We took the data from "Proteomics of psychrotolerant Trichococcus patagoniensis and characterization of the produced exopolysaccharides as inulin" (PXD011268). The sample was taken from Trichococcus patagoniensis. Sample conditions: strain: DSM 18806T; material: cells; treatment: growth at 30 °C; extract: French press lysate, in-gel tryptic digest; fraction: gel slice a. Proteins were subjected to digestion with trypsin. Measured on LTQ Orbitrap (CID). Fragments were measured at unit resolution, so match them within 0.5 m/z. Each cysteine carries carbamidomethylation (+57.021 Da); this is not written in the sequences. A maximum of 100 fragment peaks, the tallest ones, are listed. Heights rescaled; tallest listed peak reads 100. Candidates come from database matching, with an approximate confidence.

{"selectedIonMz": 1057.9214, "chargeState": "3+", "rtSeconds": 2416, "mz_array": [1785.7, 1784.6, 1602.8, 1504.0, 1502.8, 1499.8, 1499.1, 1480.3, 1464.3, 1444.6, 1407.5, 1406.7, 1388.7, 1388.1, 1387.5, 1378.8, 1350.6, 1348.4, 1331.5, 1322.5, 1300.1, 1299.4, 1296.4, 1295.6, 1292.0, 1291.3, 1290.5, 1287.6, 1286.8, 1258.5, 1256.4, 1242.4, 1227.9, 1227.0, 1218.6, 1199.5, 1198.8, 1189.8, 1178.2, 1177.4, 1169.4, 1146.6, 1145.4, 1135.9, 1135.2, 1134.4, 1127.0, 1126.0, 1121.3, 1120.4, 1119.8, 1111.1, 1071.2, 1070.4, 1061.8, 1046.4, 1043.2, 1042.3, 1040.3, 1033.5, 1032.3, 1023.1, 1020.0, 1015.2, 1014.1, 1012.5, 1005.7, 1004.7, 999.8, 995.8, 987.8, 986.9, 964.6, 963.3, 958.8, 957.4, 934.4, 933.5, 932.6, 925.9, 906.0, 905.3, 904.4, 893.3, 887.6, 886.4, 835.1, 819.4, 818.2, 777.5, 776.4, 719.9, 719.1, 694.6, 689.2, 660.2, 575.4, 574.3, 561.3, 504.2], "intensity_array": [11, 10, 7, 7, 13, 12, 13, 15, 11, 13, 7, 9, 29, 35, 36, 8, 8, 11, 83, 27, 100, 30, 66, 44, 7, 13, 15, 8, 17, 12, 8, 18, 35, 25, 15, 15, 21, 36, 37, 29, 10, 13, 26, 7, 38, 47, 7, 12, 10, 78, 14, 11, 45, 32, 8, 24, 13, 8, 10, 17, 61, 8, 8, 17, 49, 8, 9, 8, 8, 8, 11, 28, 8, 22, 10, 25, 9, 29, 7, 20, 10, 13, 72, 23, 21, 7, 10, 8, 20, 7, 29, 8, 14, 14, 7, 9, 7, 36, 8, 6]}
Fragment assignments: y_5 574.3 | y_6 +D 689.2 | y_7 +S 776.4 | y_8 +Q 904.4 | y_9 +K 1032.3 | y_11 +LL 1258.5 | y_12^2+ +E 694.6 | y_13 +D 1502.8 | y_18^2+ 1023.1 | y_20^2+ +HG 1120.4 | y_22^2+ +VD 1227.0 | y_23^2+ +H 1295.6 | y_24^2+ +A 1331.5 | y_25^2+ +I 1388.1 | y_26^2+ +I 1444.6 | y_26^3+ 963.3 | y_28^3+ +VA 1020.0 | b_9 933.5 | b_17^2+ 893.3 | b_19^2+ +EL 1014.1 | b_21^2+ +LK 1134.4 | b_22^2+ +Q 1198.8 | b_23^2+ +S 1242.4 | b_24^2+ +D 1300.1 | b_25^2+ +T 1350.6 | b_26^2+ +L 1406.7 | b_27^2+ +N 1464.3 | y_8-H2O 886.4 | b_22-H2O^2+ 1189.8 | b_18^2+ or y_26-H2O^3+ 957.4 | b_10 or b_20^2+ 1070.4 | y_5 isotope 575.4 | y_7 isotope 777.5 | y_8 isotope 905.3 | b_9 isotope 934.4 | y_9 isotope 1033.5 | y_13 isotope 1504.0
Possible sequences:
- NVAIIAHVDHGKTTLVDELLKQSDTLNAR (prob. 99%)
Modifications: none
Calculated monoisotopic mass: 3170.7048 Da
Explained intensity: 51%
Bonds covered: 20 of 28
Protein match: Large ribosomal subunit assembly factor BipA (bipA, A0A2T5IRC9)
Position in protein: 9-37
Species: Trichococcus patagoniensis
Measured neutral mass: 3170.742 Da
Order not shown by the fragments: V2-A3, V8-D9, H10-G11, K12-V16, A28-R29